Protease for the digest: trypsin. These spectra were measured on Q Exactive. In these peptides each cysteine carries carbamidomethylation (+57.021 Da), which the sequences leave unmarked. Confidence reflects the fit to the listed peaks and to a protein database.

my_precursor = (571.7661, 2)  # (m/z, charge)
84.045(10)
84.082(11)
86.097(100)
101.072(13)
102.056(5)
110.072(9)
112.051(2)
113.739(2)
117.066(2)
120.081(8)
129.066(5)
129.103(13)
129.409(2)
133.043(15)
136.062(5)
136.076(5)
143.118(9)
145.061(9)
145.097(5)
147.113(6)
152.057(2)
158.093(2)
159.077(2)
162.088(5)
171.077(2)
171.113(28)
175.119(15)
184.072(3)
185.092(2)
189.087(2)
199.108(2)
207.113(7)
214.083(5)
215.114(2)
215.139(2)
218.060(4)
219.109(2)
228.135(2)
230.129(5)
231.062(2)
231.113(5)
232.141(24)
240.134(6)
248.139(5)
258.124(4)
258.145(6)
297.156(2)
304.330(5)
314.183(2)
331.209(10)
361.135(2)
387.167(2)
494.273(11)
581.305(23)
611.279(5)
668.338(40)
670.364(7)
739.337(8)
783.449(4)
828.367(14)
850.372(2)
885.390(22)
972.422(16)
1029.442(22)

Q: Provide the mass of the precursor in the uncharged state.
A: The expression (m/z − 1.00728) × 2 evaluates to 1141.518 Da.

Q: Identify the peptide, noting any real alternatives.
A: LGSGCSSYVGR
Probability correct: 99%
Other candidates: none

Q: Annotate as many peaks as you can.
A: 175.12 [y1]; 232.14 [y2]; 331.21 [y3]; 494.27 [y4]; 581.31 [y5]; 668.34 [y6]; 828.37 [y7]; 885.39 [y8]; 972.42 [y9]; 1029.44 [y10]; 171.11 [b2]; 258.15 [b3]; 158.09 [y1-NH3]; 215.11 [y2-NH3]; 314.18 [y3-NH3]; 240.13 [b3-H2O]; 297.16 [b4-H2O]; 143.12 [a2]; 117.07 [int GS-CO]; 145.06 [int GS]; 218.06 [int GC]; 86.10 [immonium L/I]; 133.04 [immonium C(cam)]; 136.08 [immonium Y]

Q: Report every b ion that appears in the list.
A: b2 and b3.